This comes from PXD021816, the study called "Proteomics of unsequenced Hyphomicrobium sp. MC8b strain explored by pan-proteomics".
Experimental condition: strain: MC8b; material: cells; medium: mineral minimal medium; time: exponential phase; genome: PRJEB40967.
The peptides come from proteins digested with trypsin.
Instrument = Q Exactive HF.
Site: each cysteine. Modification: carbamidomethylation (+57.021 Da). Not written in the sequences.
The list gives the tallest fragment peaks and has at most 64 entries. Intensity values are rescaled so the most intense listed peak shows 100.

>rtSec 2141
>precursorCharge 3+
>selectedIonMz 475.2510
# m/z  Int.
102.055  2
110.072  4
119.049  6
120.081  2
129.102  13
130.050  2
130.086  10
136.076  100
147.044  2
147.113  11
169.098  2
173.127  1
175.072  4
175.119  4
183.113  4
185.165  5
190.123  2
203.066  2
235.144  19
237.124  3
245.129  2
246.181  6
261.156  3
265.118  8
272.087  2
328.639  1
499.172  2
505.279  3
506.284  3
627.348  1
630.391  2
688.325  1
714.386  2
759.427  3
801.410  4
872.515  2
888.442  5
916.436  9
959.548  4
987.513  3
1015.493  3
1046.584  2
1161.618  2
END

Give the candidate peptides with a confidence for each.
{"YVDSSLERVEVK": 0.99}

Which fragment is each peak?
m/z 147.113: y1+
m/z 246.181: y2+
m/z 630.391: y5+
m/z 759.427: y6+
m/z 872.515: y7+
m/z 959.548: y8+
m/z 1046.584: y9+
m/z 1161.618: y10+
m/z 129.102: y1-H2O+
m/z 130.086: y1-NH3+
m/z 245.129: b2-H2O+
m/z 235.144: a2+
m/z 175.072: int. SS
m/z 203.066: int. DS
m/z 102.055: E immonium
m/z 136.076: Y immonium

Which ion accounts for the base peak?
Peak at m/z 136.076, assigned Y immonium: the immonium ion of tyrosine.

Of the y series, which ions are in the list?
y1, y2, y5, y6, y7, y8, y9 and y10.